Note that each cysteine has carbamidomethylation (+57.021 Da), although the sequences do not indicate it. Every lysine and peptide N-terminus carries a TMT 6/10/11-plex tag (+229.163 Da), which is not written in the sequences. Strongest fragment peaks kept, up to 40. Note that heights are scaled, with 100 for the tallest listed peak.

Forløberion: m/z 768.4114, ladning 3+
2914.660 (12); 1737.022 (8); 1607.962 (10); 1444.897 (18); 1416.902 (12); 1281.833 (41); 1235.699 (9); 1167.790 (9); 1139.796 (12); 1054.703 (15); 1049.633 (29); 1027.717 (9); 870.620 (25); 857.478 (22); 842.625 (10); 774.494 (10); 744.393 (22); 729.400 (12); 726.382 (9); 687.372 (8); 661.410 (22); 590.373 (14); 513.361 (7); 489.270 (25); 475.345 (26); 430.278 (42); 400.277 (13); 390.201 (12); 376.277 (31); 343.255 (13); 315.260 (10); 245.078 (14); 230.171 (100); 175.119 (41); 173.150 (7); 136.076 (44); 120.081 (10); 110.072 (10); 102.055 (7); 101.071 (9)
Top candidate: CVPTGIEDEDALIADVK, 0.99
PTMs: only the fixed ones; Formula: C94[13C]8H169N21[15N]2O34S; Monoisotopic mass: 2302.2132 Da; Precursor mass error: -0.4 ppm; Matched intensity: 41%; Cleavages seen: 10 of 16; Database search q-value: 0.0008; Residues whose order the peaks leave open: P3-T4, E7-L12
Explained peaks: 102.055: E immonium, 230.171: whole tag, 376.277: y1, 390.201: b1, 475.345: y2, 489.270: b2, 590.373: y3, 661.410: y4, 687.372: b4, 726.382: b5-H2O, 744.393: b5, 774.494: y5, 857.478: b6

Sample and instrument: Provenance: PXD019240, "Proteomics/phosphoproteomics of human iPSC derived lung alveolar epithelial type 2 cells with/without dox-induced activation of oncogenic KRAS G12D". The biological material was derived from Homo sapiens. Conditions of this sample: strain: iPSC line with NKX2-1 GFP and SFTPC tdTomato reporters; material: iPSC-derived alveolar epithelial type 2 cells; genotype: doxycycline-inducible KRAS G12D in AAVS1; extract: whole proteome; tmt mix: doxycycline vs vehicle. Proteins were proteolysed with trypsin. Instrument of acquisition: Q Exactive HF-X. Fragment peaks have been charge-reduced to 1+ wherever their charge could be determined.